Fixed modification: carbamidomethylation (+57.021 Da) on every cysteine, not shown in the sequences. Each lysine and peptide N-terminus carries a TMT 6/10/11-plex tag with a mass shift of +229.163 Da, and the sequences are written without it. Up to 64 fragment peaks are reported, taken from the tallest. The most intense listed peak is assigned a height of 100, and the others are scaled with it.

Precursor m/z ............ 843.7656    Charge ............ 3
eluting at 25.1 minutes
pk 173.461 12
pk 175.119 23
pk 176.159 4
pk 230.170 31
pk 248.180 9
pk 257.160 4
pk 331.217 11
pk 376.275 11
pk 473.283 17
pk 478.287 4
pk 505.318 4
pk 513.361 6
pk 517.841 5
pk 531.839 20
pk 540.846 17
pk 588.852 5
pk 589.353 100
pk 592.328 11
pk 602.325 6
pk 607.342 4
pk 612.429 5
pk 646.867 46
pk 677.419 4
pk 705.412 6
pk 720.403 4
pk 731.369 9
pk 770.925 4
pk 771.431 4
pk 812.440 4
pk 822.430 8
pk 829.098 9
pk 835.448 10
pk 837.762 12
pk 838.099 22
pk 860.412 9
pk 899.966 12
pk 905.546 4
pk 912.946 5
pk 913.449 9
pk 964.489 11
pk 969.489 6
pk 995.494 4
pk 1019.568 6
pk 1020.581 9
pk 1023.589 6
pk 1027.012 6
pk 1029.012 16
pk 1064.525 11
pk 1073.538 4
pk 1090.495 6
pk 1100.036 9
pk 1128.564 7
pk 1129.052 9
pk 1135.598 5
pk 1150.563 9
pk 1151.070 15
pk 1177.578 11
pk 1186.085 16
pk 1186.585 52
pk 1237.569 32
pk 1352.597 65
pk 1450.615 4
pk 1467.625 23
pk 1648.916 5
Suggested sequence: TFNIKN[Deamidated]DFTEEEEAQVR (99%)
Modifications: deamidation on N6
Matched intensity: 68%
Cleavages seen: 16 of 16
Source protein: S-phase kinase-associated protein 1 (SKP1, P63208)
Position in protein: 138-154
Species: Homo sapiens
Observed mass: 2528.275 Da
Residues whose order the peaks leave open: none
Fragment matches:
pk 173.461 12 <none>
pk 175.119 23 <y1>
pk 176.159 4 <none>
pk 230.170 31 <tag ion>
pk 248.180 9 <none>
pk 257.160 4 <y2-NH3>
pk 331.217 11 <b1>
pk 376.275 11 <none>
pk 473.283 17 <y4>
pk 478.287 4 <b2>
pk 505.318 4 <none>
pk 513.361 6 <none>
pk 517.841 5 <none>
pk 531.839 20 <b5^2>
pk 540.846 17 <none>
pk 588.852 5 <none>
pk 589.353 100 <b6^2>
pk 592.328 11 <b3>
pk 602.325 6 <y5>
pk 607.342 4 <none>
pk 612.429 5 <none>
pk 646.867 46 <b7^2>
pk 677.419 4 <a4>
pk 705.412 6 <b4>
pk 720.403 4 <b8^2>
pk 731.369 9 <y6>
pk 770.925 4 <b9^2>
pk 771.431 4 <b9^2 13C>
pk 812.440 4 <none>
pk 822.430 8 <none>
pk 829.098 9 <none>
pk 835.448 10 <b10^2>
pk 837.762 12 <precursor-H2O^3>
pk 838.099 22 <precursor-NH3^3>
pk 860.412 9 <y7>
pk 899.966 12 <b11^2>
pk 905.546 4 <none>
pk 912.946 5 <y13^2>
pk 913.449 9 <y13^2 13C>
pk 964.489 11 <b12^2>
pk 969.489 6 <y14^2>
pk 995.494 4 <none>
pk 1019.568 6 <none>
pk 1020.581 9 <none>
pk 1023.589 6 <none>
pk 1027.012 6 <none>
pk 1029.012 16 <b13^2>
pk 1064.525 11 <b14^2>
pk 1073.538 4 <none>
pk 1090.495 6 <y9>
pk 1100.036 9 <y16^2>
pk 1128.564 7 <b15^2>
pk 1129.052 9 <none>
pk 1135.598 5 <none>
pk 1150.563 9 <none>
pk 1151.070 15 <none>
pk 1177.578 11 <none>
pk 1186.085 16 <none>
pk 1186.585 52 <none>
pk 1237.569 32 <y10>
pk 1352.597 65 <y11>
pk 1450.615 4 <none>
pk 1467.625 23 <y12>
pk 1648.916 5 <none>

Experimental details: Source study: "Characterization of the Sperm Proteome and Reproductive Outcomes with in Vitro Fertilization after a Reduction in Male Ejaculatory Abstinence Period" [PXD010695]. Sample: Homo sapiens. Sample conditions: material: sperm from semen; clinical group: normal. Digestion: trypsin. Instrument = Orbitrap Fusion; fragmentation = HCD.